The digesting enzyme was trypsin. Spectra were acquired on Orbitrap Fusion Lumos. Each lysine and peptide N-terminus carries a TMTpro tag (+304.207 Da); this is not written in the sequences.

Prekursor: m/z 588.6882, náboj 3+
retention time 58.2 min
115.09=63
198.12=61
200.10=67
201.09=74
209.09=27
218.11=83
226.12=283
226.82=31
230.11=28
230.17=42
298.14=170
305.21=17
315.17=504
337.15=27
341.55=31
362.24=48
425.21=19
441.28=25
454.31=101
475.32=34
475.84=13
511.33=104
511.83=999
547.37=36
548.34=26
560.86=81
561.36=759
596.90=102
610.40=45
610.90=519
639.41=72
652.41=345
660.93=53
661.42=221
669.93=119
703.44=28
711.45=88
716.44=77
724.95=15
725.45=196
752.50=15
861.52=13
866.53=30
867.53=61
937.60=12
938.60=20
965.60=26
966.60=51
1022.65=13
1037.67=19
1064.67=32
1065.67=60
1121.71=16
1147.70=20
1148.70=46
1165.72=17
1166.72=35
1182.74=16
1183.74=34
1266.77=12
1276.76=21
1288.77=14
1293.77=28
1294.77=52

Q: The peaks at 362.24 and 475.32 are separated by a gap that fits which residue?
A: gap=113.08; residue=leucine or isoleucine (L/I); residue mass=113.08

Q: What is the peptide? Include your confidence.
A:
1. GIKDVVTQPQA [high]

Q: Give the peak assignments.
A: 218.11: y(2); 315.17: y(3); 362.24: b(1); 475.32: b(2); 454.31: b(3)++; 1022.65: b(4); 511.83: b(4)++; 1121.71: b(5); 561.36: b(5)++; 610.90: b(6)++; 661.42: b(7)++; 725.45: b(8)++; 200.10: y(2)-H2O; 201.09: y(2)-NH3; 298.14: y(3)-NH3; 425.21: y(4)-H2O; 652.41: b(7)-H2O++; 716.44: b(8)-H2O++; 198.12: int. QP-CO; 226.12: int. QP; 230.11: int. TQ; 548.34: int. KD; 305.21: cleaved tag

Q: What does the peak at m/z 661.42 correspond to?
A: The peak at m/z 661.42 is assigned to b(7)++, which represents the first 7 residues (GIKDVVT), charge 2+.